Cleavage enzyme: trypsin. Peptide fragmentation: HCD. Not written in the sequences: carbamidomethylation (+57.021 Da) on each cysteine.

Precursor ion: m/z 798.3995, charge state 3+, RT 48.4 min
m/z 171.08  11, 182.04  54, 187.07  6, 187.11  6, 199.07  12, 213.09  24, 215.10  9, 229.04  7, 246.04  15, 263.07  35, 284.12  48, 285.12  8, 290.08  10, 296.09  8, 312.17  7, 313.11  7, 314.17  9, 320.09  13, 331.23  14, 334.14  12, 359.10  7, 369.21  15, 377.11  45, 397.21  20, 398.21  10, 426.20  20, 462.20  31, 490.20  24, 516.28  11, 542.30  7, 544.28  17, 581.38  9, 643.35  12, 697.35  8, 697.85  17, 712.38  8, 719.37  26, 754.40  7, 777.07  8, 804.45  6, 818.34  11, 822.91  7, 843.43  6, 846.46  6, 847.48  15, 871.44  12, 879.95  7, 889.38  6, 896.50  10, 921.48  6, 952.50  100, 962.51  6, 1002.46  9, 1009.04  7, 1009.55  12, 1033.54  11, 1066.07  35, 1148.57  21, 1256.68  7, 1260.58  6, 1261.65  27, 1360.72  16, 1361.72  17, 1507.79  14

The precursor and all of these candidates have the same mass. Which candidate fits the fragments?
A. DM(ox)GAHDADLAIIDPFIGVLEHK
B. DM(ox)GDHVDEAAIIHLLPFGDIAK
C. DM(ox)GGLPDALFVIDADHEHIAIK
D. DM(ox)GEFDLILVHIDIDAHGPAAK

Option C. Ion types: b and y; matched: 3 for A, 5 for B, 18 for C and 3 for D.

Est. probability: 99%
Peak identities: internal DA at 187.07 | b2-CH4SO at 199.07 | internal PD at 213.09 | b2 at 263.07 | internal PDA at 284.12 | b4-CH4SO at 313.11 | b3 at 320.09 | y3 at 331.23 | b4-H2O at 359.10 | b4 at 377.11 | internal LPDA at 397.21 | b5-CH4SO at 426.20 | a5 at 462.20 | b5 at 490.20 | internal PDALF at 544.28 | y5 at 581.38 | internal PDALFV at 643.35 | y13 2+ at 754.40 | precursor-CH4SO 3+ at 777.07 | y15 2+ at 846.46 | y7 at 847.48 | y17 2+ at 952.50 | y8 at 962.51 | y18 2+ at 1009.04 | y18 2+ isotope at 1009.55 | y9 at 1033.54 | y20 2+ at 1066.07 | y10 at 1148.57 | y11 at 1261.65 | y12 at 1360.72 | y12 isotope at 1361.72 | y13 at 1507.79